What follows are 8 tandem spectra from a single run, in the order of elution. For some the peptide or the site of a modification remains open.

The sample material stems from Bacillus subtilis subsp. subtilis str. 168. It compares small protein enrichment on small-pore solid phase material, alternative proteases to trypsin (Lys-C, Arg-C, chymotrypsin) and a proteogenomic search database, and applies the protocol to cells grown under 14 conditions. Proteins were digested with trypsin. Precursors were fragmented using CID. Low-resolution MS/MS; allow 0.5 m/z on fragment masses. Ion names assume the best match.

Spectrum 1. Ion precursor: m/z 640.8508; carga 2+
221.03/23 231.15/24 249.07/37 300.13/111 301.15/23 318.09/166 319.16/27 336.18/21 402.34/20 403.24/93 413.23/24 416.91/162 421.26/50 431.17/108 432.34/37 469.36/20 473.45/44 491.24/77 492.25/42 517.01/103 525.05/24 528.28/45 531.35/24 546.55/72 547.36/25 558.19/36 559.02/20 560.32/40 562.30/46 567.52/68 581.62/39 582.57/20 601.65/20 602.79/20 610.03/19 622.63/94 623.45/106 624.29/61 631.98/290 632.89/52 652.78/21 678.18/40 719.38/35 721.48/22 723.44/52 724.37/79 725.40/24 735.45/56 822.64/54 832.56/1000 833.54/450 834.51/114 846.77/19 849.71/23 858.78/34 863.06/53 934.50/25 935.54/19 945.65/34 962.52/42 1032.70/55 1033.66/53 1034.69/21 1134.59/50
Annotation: 231.15 b2-H2O, 249.07 b2, 318.09 b3-H2O, 336.18 b3, 402.34 y3, 416.91 y7++, 421.26 a4, 431.17 b4-H2O, 432.34 b4-H2O iso1, 517.01 y9++, 528.28 b5-H2O, 531.35 y4, 546.55 b5, 547.36 b5 iso1, 631.98 parent-H2O++, 735.45 y6, 832.56 y7, 833.54 y7 iso1, 945.65 y8, 1032.70 y9
Peptide matches:
#1 FTSIPGFEKVR	high

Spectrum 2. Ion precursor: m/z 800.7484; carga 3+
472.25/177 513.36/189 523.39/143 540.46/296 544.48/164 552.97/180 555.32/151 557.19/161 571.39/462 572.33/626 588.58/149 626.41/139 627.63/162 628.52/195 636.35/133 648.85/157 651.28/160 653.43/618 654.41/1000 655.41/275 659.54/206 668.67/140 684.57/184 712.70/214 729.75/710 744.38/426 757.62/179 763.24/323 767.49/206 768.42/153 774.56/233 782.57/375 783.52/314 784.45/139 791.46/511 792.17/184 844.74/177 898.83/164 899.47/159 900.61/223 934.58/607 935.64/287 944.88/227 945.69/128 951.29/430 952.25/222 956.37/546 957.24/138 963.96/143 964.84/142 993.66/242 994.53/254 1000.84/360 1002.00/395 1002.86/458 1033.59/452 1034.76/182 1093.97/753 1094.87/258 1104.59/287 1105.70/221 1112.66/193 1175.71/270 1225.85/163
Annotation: 513.36 b5, 544.48 y5, 552.97 y10++, 557.19 b11++, 588.58 y11++, 648.85 b13++, 659.54 y6, 668.67 y19+++, 684.57 b14++, 744.38 y21+++, 763.24 y22+++, 774.56 y7, 844.74 y16++, 934.58 y8, 935.64 y8 iso1, 944.88 y18++, 1002.00 y19++, 1033.59 y9, 1034.76 y9 iso1, 1104.59 y10, 1105.70 y10 iso1, 1112.66 b11, 1175.71 y11, 1225.85 b12
Peptide matches:
#1 LGNLDAEKAEAIAAVC[+57.0215]DDVLKGK	high

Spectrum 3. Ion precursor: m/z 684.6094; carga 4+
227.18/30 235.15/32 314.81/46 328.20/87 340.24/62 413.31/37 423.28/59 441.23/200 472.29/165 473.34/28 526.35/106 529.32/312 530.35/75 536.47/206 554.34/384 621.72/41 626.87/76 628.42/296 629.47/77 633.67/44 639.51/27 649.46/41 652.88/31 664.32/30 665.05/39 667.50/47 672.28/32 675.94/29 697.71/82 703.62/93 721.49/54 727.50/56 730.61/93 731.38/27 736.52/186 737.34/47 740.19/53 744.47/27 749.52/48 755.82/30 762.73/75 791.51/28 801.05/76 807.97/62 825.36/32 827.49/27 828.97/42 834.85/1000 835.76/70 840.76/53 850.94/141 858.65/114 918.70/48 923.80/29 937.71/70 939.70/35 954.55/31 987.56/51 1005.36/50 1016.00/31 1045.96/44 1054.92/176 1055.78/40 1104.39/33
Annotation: 235.15 b2, 472.29 y4, 473.34 y4 iso1, 529.32 y5, 530.35 y5 iso1, 628.42 y6, 629.47 y6 iso1, 703.62 b18+++, 736.52 b19+++, 834.85 b14++ or y22+++, 1054.92 b18++
Peptide matches:
#1 YATDQIVEYAKEKQIDLVVGPEAR	fairly high

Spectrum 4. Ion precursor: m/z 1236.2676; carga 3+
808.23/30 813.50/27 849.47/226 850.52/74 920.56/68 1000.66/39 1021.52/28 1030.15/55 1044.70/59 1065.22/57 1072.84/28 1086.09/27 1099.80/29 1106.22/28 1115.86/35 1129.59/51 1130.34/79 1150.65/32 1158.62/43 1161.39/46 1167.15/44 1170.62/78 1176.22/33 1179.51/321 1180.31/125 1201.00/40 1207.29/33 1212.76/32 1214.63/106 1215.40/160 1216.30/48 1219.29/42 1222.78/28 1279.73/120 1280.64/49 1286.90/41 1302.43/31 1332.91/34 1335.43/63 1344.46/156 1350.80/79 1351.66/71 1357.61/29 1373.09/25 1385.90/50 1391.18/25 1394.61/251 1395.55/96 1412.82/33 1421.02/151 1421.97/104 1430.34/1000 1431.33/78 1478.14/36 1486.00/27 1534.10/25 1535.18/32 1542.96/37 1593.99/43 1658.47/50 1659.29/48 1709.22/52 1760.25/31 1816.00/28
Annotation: 849.47 y8, 850.52 y8 iso1, 920.56 y9, 1021.52 y10, 1044.70 b10, 1065.22 b20++, 1150.65 y11, 1179.51 b22++, 1214.63 b23++, 1279.73 y12, 1280.64 y12 iso1, 1286.90 b12, 1350.80 y13, 1351.66 y13 iso1, 1394.61 b26++, 1421.02 b27-H2O++, 1486.00 b14, 1542.96 b29++
Peptide matches:
#1 LLTSKMADAILEAKQGEEEAEVAEETAPETETTTA	fairly high

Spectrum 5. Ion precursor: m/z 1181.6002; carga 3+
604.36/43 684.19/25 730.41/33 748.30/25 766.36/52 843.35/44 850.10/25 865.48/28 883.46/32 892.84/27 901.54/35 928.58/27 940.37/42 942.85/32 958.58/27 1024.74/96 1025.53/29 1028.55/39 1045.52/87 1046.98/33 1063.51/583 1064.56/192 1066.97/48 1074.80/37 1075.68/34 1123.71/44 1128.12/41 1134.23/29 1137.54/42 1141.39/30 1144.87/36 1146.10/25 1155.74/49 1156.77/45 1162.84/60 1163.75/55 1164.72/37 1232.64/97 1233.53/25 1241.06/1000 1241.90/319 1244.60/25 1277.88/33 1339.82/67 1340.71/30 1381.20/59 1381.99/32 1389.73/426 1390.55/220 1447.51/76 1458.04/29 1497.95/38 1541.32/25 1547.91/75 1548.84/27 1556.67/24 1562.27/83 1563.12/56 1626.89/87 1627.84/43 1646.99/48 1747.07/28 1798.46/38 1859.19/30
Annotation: 766.36 y7, 843.35 b16++, 865.48 y8, 1045.52 y10-H2O, 1063.51 y10, 1064.56 y10 iso1, 1162.84 y11, 1163.75 y11 iso1, 1241.06 b23++, 1277.88 y12, 1389.73 b26++, 1547.91 y14, 1548.84 y14 iso1, 1562.27 b29++, 1646.99 y15, 1859.19 y17
Peptide matches:
#1 VAYVKPAADLTDLNNVIVVNRDVPTVDTEEEGS	fairly high

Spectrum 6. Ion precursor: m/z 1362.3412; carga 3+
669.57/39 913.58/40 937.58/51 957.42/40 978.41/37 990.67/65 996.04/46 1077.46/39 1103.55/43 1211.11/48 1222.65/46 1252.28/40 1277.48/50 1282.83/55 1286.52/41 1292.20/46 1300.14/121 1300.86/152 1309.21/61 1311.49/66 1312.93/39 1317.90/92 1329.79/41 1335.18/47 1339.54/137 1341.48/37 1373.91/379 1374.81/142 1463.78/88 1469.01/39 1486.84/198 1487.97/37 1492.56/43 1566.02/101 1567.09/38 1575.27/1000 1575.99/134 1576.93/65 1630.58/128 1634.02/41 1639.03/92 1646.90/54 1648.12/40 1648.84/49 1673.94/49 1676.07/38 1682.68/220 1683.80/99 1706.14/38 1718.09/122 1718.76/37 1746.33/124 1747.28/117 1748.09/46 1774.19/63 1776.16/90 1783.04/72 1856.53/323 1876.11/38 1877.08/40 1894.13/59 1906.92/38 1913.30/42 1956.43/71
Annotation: 937.58 b8, 990.67 y10, 1211.11 y23++, 1300.14 b22++, 1339.54 y25++, 1373.91 y14, 1374.81 y14 iso1, 1486.84 y15, 1487.97 y15 iso1, 1566.02 y29-H2O++, 1575.27 y29++, 1639.03 y30++, 1648.84 b14-NH3, 1682.68 y31++, 1718.09 y32++, 1876.11 b16-H2O, 1894.13 b16
Peptide matches:
#1 M[+15.9949]NIFEASQPNFLEQLDLSKYTLLPNTAGASTAEEAVR	fairly high

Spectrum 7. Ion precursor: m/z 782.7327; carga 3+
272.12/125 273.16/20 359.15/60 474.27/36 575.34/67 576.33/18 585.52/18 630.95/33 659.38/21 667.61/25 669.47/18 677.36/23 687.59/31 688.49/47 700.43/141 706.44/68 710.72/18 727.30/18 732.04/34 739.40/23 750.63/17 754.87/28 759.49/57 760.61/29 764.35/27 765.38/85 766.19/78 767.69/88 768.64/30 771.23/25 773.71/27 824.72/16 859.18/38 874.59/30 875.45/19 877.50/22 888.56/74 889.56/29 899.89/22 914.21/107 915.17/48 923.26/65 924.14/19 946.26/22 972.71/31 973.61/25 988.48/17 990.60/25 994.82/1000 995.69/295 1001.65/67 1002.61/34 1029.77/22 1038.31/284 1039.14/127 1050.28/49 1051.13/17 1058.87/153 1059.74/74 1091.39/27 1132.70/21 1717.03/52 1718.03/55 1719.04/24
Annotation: 272.12 y2, 359.15 b3, 667.61 y11++, 732.04 y12++, 739.40 b13++, 767.69 y13++, 946.26 y16++, 994.82 y17++, 1038.31 b18++, 1058.87 y18++
Peptide matches:
#1 VMQPEDLAEYMVAQLKLDPR	high

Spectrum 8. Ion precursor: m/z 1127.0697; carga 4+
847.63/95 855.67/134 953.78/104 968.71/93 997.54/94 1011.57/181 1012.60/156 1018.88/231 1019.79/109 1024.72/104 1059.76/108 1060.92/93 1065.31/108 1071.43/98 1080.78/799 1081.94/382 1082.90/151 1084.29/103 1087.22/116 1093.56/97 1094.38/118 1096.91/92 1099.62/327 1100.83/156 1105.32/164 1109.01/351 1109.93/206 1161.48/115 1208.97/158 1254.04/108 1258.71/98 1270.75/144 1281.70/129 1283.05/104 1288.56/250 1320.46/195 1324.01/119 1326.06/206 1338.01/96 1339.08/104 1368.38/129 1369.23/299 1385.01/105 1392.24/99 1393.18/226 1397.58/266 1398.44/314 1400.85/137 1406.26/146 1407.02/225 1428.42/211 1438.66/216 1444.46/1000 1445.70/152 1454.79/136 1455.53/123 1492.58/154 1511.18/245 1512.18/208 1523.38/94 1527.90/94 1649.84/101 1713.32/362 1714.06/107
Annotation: 855.67 y7, 1080.78 y9, 1081.94 y9 iso1, 1393.18 b25++, 1444.46 b39+++, 1649.84 y14, 1713.32 b31++
Peptide matches:
#1 DVDMAKEM[+15.9949]SDFTKNNILSQASQAMLAQANQQPQNVLQLLR	low
#2 DVDM[+15.9949]AKEMSDFTKNNILSQASQAMLAQANQQPQNVLQLLR	very low
#3 DVDMAKEMSDFTKNNILSQASQAM[+15.9949]LAQANQQPQNVLQLLR	very low
Too few site-determining ions to place the modification firmly.